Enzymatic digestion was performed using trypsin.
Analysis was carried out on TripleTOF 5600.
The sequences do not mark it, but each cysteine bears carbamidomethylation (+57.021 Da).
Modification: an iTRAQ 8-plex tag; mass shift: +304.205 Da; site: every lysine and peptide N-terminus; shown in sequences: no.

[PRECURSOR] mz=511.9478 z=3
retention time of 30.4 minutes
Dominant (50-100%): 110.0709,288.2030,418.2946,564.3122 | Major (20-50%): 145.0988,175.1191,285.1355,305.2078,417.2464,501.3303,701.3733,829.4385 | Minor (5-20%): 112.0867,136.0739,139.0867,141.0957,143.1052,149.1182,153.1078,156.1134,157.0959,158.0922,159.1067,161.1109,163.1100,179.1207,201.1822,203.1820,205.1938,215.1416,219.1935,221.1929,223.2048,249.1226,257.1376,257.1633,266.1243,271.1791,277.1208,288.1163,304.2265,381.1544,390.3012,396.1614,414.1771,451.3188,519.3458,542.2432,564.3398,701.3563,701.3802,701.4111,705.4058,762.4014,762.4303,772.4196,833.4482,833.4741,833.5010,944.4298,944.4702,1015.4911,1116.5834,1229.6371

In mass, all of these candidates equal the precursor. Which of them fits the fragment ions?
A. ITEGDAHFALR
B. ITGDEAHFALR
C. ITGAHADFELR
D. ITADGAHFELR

Answer D: ITADGAHFELR. Count of matched b and y ions: 7 for A, 5 for B, 7 for C and 14 for D.

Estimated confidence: high
Peak annotations: 175.1191 (y1), 288.2030 (y2), 417.2464 (y3), 564.3122 (y4), 701.3733 (y5), 772.4196 (y6), 829.4385 (y7), 944.4702 (y8), 1015.4911 (y9), 418.2946 (b1), 519.3458 (b2), 705.4058 (b4), 762.4303 (b5), 833.4741 (b6), 158.0922 (y1-NH3), 271.1791 (y2-NH3), 501.3303 (b2-H2O), 390.3012 (a1), 249.1226 (internal FE-CO), 257.1376 (internal HF-CO), 266.1243 (internal GAH), 277.1208 (internal FE), 285.1355 (internal HF), 381.1544 (internal DGAH), 414.1771 (internal HFE), 110.0709 (imm H), 112.0867 (imm R-NH3)